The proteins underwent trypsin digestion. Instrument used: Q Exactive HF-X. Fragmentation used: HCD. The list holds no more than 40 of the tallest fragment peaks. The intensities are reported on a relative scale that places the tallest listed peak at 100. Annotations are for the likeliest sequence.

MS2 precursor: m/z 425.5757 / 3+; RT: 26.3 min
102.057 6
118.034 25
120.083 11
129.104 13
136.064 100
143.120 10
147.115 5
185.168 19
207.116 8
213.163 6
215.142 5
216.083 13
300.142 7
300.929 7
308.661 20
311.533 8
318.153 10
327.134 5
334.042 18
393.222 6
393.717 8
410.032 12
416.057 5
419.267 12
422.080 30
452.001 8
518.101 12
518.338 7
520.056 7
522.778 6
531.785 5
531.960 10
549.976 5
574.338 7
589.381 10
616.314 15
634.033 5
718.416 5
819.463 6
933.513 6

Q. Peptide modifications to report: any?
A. None to report.

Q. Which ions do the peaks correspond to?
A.
  147.115 y1 +K
  419.267 y4 +SGK
  518.338 y5 +V
  589.381 y6 +A
  718.416 y7 +E
  819.463 y8 +T
  933.513 y9 +N
  531.785 y10^2 +E
  213.163 b2 +VL
  129.104 y1-18
  522.778 y10-18^2
  185.168 a2
  102.057 imm E

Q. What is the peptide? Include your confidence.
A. VLENTEAVSGKK, secure, 99%